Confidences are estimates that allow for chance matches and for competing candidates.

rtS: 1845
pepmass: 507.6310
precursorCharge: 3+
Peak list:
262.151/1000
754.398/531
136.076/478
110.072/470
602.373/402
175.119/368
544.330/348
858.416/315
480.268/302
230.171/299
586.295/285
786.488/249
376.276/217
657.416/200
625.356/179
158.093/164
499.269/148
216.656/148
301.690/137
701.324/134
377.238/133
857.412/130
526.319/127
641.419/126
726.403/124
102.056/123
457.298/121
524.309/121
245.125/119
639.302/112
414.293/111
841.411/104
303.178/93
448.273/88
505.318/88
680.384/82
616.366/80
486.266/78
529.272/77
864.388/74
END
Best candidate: (tmt)-ALLNAESLPAHR
Assignment confidence: probable, 90%
Competing matches: -
Precursor mass error: +2.5 ppm; Explained intensity: 24%; Protein: Exonuclease 3'-5' domain-containing protein 2 (Exd2, B2GUW4); Residues: 535-546; Neutral mass: 1519.871 Da; Residues whose order the peaks leave open: A1-L2, L3-N4, A5-E6, S7-L8, P9-H11
Peak labels: [(110.072, "Imm-H"), (175.119, "y1"), (480.268, "y4"), (230.171, "whole tag"), (158.093, "y1-NH3"), (641.419, "b4"), (102.056, "Imm-E"), (414.293, "b2"), (680.384, "y6")]
Probably mixed in: (tmt)-NLSIYDGPEQR [z=3] - y2 303.178, b2 457.298, y4 529.272, b3 544.330, y5 586.295, b4 657.416, y6 701.324, y7 864.388

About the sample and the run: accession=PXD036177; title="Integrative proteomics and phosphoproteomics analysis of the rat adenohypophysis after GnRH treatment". The biological source of the sample is Rattus norvegicus. Sample details: material: adenohypophysis; multiplexed conditions: negative control and GnRH (gonadorelin) treated. For digestion, trypsin was used. Measured on Q Exactive HF (HCD).